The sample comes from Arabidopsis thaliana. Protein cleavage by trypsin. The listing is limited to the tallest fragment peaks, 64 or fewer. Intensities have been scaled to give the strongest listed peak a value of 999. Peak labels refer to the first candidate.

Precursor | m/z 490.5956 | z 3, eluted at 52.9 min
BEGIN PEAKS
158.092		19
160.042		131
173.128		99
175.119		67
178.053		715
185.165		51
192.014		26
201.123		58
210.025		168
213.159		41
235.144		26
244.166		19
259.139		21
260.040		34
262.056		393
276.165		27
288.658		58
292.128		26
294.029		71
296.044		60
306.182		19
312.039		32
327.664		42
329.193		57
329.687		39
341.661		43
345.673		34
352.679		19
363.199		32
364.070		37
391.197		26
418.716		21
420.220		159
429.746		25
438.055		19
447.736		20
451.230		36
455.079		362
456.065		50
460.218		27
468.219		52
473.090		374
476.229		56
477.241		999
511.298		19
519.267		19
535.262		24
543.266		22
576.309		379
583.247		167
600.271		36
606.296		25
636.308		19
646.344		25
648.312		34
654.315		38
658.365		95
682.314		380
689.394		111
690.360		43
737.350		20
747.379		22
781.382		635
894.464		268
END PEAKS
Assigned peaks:
m/z 477.241: y5
m/z 781.382: b7
m/z 682.314: b6
m/z 576.309: y6
m/z 894.464: b8
m/z 583.247: b5
m/z 420.220: y4
m/z 689.394: y7
m/z 175.119: y1
m/z 288.658: y6++
m/z 468.219: b4
m/z 185.165: internal VL-CO
m/z 341.661: b6++
m/z 213.159: internal VL
m/z 654.315: a6
m/z 363.199: y3
m/z 460.218: y5-NH3
m/z 276.165: y2
m/z 391.197: b7++
m/z 292.128: b5++
m/z 259.139: y2-NH3
m/z 447.736: b8++
m/z 158.092: y1-NH3
Best match: SSVH[+57.0215]DVVLVGGSTR
Assignment confidence: 45%
Also possible: [+57.0215]-SSVHDVVLVGGSTR (25%); something else (30%)
Neutral mass: 1468.765 Da